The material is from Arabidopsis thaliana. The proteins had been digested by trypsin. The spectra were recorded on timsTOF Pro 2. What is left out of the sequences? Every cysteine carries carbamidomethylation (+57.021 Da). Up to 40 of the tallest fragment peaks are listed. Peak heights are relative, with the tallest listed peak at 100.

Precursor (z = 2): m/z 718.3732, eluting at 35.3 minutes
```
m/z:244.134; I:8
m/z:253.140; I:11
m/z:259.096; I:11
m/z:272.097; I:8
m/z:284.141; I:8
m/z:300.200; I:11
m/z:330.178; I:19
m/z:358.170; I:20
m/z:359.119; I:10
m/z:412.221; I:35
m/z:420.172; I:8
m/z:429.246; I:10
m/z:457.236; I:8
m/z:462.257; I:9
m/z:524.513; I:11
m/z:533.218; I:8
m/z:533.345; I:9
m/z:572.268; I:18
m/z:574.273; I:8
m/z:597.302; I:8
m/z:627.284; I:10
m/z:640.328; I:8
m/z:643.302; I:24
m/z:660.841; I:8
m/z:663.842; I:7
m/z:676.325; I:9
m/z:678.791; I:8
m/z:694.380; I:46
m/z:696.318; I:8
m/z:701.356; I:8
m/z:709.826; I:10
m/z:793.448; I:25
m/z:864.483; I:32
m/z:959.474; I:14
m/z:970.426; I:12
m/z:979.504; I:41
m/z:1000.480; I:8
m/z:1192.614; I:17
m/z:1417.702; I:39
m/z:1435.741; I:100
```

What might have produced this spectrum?
VGSNVDAVYEVGVK
Reliability: 99%
Next best: none found

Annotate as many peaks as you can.
ion	m/z
y6	694.380
y7	793.448
y8	864.483
y9	979.504
y11	1192.614
y12^2	640.328
b3	244.134
b4	358.170
b5	457.236
b6	572.268
b7	643.302
a4	330.178
a5	429.246
p	1435.741

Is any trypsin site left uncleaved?
There are none.

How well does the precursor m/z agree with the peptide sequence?
Against the calculated m/z of 718.3750, the error is -2.5 ppm.

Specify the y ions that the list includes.
y6, y7, y8, y9, y11 and y12.